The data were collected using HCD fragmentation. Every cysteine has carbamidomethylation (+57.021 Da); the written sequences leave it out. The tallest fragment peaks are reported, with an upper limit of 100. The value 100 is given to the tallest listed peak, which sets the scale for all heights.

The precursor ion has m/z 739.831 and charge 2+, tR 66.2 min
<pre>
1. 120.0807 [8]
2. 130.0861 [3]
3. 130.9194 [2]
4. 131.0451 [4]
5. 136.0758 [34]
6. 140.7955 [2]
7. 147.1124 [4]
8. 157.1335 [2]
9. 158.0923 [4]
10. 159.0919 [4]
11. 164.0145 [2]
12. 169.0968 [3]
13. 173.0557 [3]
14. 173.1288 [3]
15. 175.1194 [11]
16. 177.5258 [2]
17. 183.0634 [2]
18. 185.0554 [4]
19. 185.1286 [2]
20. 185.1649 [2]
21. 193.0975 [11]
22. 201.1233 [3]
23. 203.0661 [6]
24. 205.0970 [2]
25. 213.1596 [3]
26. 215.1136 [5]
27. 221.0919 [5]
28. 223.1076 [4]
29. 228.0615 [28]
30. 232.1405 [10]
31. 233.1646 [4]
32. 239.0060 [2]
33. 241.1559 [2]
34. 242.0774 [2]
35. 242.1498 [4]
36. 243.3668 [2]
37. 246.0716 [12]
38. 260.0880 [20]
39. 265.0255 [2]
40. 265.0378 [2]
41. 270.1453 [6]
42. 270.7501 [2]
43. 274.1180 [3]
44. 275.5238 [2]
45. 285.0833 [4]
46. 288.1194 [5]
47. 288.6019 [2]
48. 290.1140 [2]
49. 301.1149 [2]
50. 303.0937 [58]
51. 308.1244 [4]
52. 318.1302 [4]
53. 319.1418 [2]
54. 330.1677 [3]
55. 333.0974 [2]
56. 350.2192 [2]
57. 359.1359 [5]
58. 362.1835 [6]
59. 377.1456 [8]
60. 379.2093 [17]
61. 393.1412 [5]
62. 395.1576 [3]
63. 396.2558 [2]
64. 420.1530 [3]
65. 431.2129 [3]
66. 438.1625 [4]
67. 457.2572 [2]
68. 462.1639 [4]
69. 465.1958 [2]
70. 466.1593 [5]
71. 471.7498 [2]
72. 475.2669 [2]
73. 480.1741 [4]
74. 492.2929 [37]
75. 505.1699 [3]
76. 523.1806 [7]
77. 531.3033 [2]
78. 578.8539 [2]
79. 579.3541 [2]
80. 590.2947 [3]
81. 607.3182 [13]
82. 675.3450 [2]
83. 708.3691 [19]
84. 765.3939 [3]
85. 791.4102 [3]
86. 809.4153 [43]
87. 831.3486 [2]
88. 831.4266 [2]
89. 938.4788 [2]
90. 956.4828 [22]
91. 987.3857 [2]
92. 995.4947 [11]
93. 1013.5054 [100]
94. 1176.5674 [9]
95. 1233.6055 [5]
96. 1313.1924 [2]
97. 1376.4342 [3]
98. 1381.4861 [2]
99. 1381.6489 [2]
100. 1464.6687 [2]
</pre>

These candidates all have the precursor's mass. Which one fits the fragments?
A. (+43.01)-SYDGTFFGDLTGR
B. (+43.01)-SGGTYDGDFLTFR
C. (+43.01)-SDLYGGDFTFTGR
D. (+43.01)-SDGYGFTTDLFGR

Answer: D
Count of matched b and y ions: 6 for A, 2 for B, 5 for C and 15 for D.

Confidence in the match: confident
Peak assignments: imm F = 120.0807, b1 = 131.0451, imm Y = 136.0758, y1-NH3 = 158.0923, int DG = 173.0557, y1 = 175.1194, int GY-CO = 193.0975, int GF = 205.0970, y2-NH3 = 215.1136, int GY = 221.0919, b2-H2O = 228.0615, y2 = 232.1405, b2 = 246.0716, b3-H2O = 285.0833, b3 = 303.0937, int TTD = 318.1302, int TDL = 330.1677, y3-NH3 = 362.1835, y3 = 379.2093, int DGYG = 393.1412, int TTDL = 431.2129, a4 = 438.1625, int FTTD = 465.1958, b4 = 466.1593, y4-NH3 = 475.2669, y4 = 492.2929, b5-H2O = 505.1699, b5 = 523.1806, y5-NH3 = 590.2947, y5 = 607.3182, y6 = 708.3691, y7-H2O = 791.4102, y7 = 809.4153, y8-H2O = 938.4788, y8 = 956.4828, y9-H2O = 995.4947, y9 = 1013.5054, y10 = 1176.5674